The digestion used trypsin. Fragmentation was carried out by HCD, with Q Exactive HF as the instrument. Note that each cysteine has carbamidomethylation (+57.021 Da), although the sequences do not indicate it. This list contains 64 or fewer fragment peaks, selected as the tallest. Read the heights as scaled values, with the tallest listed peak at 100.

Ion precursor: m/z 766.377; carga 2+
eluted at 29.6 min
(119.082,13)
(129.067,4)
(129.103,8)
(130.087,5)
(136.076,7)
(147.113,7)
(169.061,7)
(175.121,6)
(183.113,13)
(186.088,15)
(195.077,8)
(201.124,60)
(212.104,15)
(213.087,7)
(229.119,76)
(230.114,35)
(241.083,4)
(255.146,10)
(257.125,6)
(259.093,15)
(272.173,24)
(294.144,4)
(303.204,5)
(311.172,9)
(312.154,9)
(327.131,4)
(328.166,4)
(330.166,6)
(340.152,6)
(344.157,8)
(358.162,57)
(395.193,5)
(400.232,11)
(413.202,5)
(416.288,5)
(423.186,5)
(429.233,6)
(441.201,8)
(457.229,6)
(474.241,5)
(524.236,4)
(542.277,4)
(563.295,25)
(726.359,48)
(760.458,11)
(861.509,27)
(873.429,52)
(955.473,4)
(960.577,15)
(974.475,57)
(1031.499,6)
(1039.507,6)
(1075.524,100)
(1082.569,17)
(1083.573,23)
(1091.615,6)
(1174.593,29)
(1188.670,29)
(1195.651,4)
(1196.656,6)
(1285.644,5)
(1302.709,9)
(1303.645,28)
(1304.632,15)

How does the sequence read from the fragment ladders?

The 2+ precursor ion, m/z 766.377, has neutral mass 1530.739 Da.

Starting from water plus a proton (19.018), the y series reads from the C-terminus:
y1 175.121: +156.103 = R
y2 272.173: +97.052 = P
y3 400.232: +128.059 = Q
y4 563.295: +163.063 = Y
y5 726.359: +163.064 = Y
y6 873.429: +147.070 = F
y7 974.475: +101.046 = T
y8 1075.524: +101.049 = T
y9 1174.593: +99.069 = V
y10 1303.645: +129.052 = E
Between the last y ion and the whole peptide (MH+): 228.10 = a gap consistent with D + L/I, or E + V, or M + P, or N + N

The b ions, taken from the N-terminus, build up from a proton (1.007):
b2 229.119: +228.112 = a gap consistent with D + L/I, or E + V, or M + P
b3 358.162: +129.043 = E
b4 457.229: +99.067 = V

These singly charged ions give only part of the sequence: [228.112]EVTTFYYQPR.

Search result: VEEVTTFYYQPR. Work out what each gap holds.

The gap of 228.112 is VE, calculated 228.111.
The whole peptide comes to 1530.735 Da, against 1530.739 measured.

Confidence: near certain
Fragment matches: y8 at 1075.524; b2 at 229.119; a2 at 201.124; b3 at 358.162; y7 at 974.475; y6 at 873.429; y5 at 726.359; y9 at 1174.593; y10 at 1303.645; y4 at 563.295; y2 at 272.173; EE internal at 259.093; y3 at 400.232; y2-NH3 at 255.146; imm Y at 136.076; a3 at 330.166; a4 at 429.233; y1 at 175.121; b3-H2O at 340.152; b4 at 457.229; EE-H2O internal at 241.083